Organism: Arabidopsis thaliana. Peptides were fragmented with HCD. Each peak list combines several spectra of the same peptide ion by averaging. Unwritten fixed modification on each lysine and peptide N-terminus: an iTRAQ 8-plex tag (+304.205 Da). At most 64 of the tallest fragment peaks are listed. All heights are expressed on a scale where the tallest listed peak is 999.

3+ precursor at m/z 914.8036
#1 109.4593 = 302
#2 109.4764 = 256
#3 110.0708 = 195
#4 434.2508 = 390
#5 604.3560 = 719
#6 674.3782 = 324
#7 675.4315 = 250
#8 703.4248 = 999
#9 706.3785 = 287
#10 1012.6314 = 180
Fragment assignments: 434.2508: b1 | 604.3560: b3 | 703.4248: b4 | 1012.6314: b7 | 706.3785: b10(2+) | 675.4315: a4 | 110.0708: Imm-H
Leading candidate: ELGVPIVM(ox)HDYLTGGFTANTSLS (0.60); other (0.40)